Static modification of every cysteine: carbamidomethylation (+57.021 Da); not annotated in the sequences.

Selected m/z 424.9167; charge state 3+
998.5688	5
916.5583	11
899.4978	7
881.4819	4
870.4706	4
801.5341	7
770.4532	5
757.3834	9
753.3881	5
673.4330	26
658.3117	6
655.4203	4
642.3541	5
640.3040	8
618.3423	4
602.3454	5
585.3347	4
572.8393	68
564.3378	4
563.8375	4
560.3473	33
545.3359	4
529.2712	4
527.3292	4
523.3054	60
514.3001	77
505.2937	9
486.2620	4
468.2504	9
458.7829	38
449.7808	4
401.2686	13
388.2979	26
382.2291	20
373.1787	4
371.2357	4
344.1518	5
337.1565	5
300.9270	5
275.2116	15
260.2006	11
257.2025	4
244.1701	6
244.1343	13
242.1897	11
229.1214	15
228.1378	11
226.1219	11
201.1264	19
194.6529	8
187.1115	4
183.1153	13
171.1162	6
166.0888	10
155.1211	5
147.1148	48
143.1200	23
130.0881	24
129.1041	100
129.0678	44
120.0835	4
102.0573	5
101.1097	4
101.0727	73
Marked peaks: 147.1148 -> y1 +K; 275.2116 -> y2 +K; 388.2979 -> y3 +I; 194.6529 -> y3++; 560.3473 -> y5 +GD; 673.4330 -> y6 +L; 801.5341 -> y7 +K; 401.2686 -> y7++; 916.5583 -> y8 +D; 458.7829 -> y8++; 523.3054 -> y9++ +E; 572.8393 -> y10++ +V; 382.2291 -> y10+++; 129.0678 -> b2 +GA; 228.1378 -> b3 +V; 129.1041 -> y1-H2O; 130.0881 -> y1-NH3; 257.2025 -> y2-H2O; 655.4203 -> y6-H2O; 449.7808 -> y8-H2O++; 514.3001 -> y9-H2O++; 563.8375 -> y10-H2O++; 753.3881 -> b8-NH3; 101.0727 -> a2; 143.1200 -> internal AV-CO; 171.1162 -> internal AV; 201.1264 -> internal VE-CO; 229.1214 -> internal VE; 242.1897 -> internal KL; 244.1343 -> internal DK; 344.1518 -> internal VED; 373.1787 -> internal EDK; 486.2620 -> internal EDKL; 101.1097 -> Imm-K; 102.0573 -> Imm-E; 564.3378 -> y10-H2O++ isotope
Putative IDs:
* GAVEDKLGDIKK [firm]
Modifications: none; Formula: C55H97N15O19; Explained intensity: 83%; Bond coverage: 9 of 11; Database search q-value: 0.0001; Neutral mass: 1271.728 Da

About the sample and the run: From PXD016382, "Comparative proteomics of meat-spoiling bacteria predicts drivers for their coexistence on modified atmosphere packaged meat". Experimental condition: material: bacterial cells; medium: meat simulation medium; time: exponential growth phase. Protein digestion was performed with trypsin. The peptide ions were fragmented by HCD; the mass spectrometer was Q Exactive HF-X.